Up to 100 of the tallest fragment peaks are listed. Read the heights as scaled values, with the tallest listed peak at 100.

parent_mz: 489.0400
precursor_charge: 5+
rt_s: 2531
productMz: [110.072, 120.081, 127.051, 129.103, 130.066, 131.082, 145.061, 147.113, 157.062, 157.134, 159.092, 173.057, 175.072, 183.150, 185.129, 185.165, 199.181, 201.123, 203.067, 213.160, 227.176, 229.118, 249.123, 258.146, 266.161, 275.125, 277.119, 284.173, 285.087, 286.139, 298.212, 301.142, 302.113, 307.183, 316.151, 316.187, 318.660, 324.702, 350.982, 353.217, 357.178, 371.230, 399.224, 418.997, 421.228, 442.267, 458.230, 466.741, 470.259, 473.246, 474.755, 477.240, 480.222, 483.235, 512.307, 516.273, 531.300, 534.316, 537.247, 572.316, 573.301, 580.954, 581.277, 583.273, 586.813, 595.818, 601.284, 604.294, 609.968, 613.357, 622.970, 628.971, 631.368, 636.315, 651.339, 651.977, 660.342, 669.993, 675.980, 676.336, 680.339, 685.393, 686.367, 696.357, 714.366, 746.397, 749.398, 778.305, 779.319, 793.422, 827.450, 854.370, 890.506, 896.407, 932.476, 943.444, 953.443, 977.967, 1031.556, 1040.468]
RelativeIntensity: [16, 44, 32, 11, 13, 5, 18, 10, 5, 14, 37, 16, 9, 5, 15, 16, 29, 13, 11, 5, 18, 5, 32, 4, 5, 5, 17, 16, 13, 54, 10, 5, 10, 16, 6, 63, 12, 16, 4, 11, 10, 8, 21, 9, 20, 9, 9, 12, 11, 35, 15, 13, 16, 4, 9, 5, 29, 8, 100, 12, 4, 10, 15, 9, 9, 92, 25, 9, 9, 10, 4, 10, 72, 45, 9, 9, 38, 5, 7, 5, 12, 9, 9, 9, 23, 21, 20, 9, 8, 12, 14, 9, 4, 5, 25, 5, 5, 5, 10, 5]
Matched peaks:
147.11 → y1 +K
284.17 → y2 +H
421.23 → y3 +H
534.32 → y4 +L
631.37 → y5 +P
316.19 → y5²⁺
746.40 → y6 +D
932.48 → y7 +W
466.74 → y7²⁺
1031.56 → y8 +V
516.27 → y8²⁺
580.95 → y14³⁺
609.97 → y15³⁺ +S
628.97 → y16³⁺ +G
173.06 → b2 +GD
286.14 → b3 +L
399.22 → b4 +L
470.26 → b5 +A
129.10 → y1-H2O
266.16 → y2-H2O
458.23 → y7-NH3²⁺
977.97 → y17-NH3²⁺
145.06 → a2
258.15 → a3
371.23 → a4
442.27 → a5
298.21 → int. LLA
110.07 → Imm-H
159.09 → Imm-W
Possible identities:
1. GDLLASGSDDQHTIVWDPLHHK - 99%
Modifications: none; Elemental formula: C107H161N31O35; Calculated mass: 2440.1771 Da; Error: -5.5 ppm; Protein match: WD and tetratricopeptide repeats protein 1 (WDTC1, Q8N5D0)

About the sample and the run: The sample derives from Homo sapiens. Proteolytic enzyme: trypsin. The spectra were recorded with HCD fragmentation.